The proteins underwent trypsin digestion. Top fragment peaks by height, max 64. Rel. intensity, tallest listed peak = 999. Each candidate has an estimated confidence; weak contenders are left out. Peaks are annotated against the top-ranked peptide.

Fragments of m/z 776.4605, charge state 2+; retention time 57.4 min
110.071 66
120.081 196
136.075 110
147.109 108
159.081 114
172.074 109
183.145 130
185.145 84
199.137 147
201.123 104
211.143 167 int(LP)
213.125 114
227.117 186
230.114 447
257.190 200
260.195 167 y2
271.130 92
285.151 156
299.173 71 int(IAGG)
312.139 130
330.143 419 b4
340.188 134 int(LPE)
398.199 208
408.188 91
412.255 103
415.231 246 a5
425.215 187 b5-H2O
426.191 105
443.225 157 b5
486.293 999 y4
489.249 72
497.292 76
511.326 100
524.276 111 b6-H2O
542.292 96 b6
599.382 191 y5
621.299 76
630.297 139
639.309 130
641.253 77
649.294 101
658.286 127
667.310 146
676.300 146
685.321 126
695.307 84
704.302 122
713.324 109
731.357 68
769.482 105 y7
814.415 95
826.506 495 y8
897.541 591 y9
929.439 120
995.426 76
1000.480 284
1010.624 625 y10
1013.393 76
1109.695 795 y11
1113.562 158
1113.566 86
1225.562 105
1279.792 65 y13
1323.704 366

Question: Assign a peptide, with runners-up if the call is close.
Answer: SANGIVIAGGILPEIK
How sure: almost certain, 99%

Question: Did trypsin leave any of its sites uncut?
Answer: There are none.

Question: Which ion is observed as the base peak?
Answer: Ion y4 is the peak at m/z 486.293: the last 4 residues (PEIK), charge 1+.

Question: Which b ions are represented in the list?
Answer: b4, b5 and b6.

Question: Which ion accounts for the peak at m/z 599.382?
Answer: Ion y5 is the peak at m/z 599.382: the last 5 residues (LPEIK), charge 1+.